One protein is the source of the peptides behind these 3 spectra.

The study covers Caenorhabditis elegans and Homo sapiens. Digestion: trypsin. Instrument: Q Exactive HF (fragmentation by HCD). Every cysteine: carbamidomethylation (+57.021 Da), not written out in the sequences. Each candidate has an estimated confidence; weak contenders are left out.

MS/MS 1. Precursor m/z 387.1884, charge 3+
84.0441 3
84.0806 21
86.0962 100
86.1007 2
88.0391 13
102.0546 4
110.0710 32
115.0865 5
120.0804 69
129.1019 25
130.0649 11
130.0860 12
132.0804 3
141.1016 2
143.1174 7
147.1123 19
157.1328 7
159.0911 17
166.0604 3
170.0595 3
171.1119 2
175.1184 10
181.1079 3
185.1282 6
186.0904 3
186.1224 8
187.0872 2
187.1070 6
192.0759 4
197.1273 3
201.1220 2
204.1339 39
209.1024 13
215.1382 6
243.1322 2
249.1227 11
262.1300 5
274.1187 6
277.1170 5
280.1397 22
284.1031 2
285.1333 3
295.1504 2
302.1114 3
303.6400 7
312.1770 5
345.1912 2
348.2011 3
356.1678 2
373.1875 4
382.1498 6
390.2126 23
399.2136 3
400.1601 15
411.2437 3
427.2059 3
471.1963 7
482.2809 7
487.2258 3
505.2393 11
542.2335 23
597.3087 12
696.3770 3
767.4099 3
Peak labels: 147.11: y1, 204.13: y2, 390.21: y3, 505.24: y4, 280.14: b3, 427.21: b4, 542.23: b5, 129.10: y1-H2O, 130.09: y1-NH3, 186.12: y2-H2O, 187.11: y2-NH3, 373.19: y3-NH3, 487.23: y4-H2O, 262.13: b3-H2O, 115.09: a2, 399.21: a4, 181.11: AH-CO internal, 209.10: AH internal, 274.12: DW-CO internal, 285.13: HF internal, 302.11: DW internal, 356.17: AHF internal, 400.16: HFD internal, 471.20: AHFD internal, 84.08: Imm-K-NH3, 86.10: Imm-L/I, 88.04: Imm-D, 110.07: Imm-H, 120.08: Imm-F, 159.09: Imm-W
Sequence: AAHFDIDWGK [high]
Probably mixed in: FELAVDAVHR (3+, m/z 386.21): 175.12: y1, 277.12: b2, 312.18: y2, 411.24: y3, 482.28: y4, 597.31: y5, 696.38: y6, 767.41: y7

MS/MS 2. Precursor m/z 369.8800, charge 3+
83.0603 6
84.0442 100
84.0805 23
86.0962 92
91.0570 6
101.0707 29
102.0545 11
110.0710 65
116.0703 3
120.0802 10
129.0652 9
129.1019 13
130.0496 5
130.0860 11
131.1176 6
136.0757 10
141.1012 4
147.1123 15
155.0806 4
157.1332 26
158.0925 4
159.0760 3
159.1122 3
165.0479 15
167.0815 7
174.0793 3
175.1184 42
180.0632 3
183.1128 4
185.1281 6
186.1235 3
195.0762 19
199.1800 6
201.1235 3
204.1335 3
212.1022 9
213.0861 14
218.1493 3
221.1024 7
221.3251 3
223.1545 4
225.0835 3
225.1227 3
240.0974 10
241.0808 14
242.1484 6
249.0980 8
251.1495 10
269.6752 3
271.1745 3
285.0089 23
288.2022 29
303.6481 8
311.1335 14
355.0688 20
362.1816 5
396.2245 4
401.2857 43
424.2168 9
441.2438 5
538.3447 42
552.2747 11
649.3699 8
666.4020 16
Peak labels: 175.12: y1, 288.20: y2, 401.29: y3, 538.34: y4, 269.68: y4++, 666.40: y5, 158.09: y1-NH3, 271.17: y2-NH3, 649.37: y5-NH3, 240.10: b2-H2O, 241.08: b2-NH3, 311.13: b3-H2O, 424.22: b4-H2O, 552.27: b5-H2O, 101.07: a1, 157.13: AL-CO internal, 185.13: AL internal, 223.15: HL-CO internal, 242.15: LQ internal, 251.15: HL internal, 84.04: Imm-E-H2O, 86.10: Imm-L/I, 102.05: Imm-E, 110.07: Imm-H
Sequence: QEALQHLIR [high]

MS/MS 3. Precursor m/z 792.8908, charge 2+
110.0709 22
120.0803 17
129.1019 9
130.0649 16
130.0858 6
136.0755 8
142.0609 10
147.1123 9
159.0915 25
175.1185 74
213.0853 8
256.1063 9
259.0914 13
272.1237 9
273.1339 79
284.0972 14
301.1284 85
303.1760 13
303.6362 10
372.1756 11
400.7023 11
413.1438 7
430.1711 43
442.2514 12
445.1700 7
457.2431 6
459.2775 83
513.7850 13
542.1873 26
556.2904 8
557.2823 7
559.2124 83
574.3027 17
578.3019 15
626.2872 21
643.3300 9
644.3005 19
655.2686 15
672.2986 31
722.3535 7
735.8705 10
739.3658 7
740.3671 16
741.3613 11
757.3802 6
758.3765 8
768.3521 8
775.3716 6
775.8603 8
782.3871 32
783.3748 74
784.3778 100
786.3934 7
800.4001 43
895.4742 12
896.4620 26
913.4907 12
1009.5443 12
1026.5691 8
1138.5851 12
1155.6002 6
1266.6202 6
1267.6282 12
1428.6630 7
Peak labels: 175.12: y1, 459.28: y3, 574.30: y4, 800.40: y6, 400.70: y6++, 913.49: y7, 457.24: y7++, 1026.57: y8, 513.79: y8++, 1155.60: y9, 578.30: y9++, 735.87: y11++, 301.13: b2, 430.17: b3, 559.21: b4, 672.30: b5, 442.25: y3-NH3, 556.29: y4-H2O, 557.28: y4-NH3, 782.39: y6-H2O, 783.37: y6-NH3, 895.47: y7-H2O, 896.46: y7-NH3, 1009.54: y8-NH3, 1138.59: y9-NH3, 1266.62: y10-H2O, 1267.63: y10-NH3, 413.14: b3-NH3, 542.19: b4-NH3, 655.27: b5-NH3, 768.35: b6-NH3, 273.13: a2, 644.30: a5, 784.38: prec-NH3++, 259.09: EE internal, 372.18: EEI internal, 445.17: WEE internal, 626.29: PEDQR internal, 159.09: Imm-W
Sequence: NWEEIIPEDQRR [high]

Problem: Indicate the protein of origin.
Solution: Chromodomain-helicase-DNA-binding protein 1 (CHD1, O14646, Homo sapiens).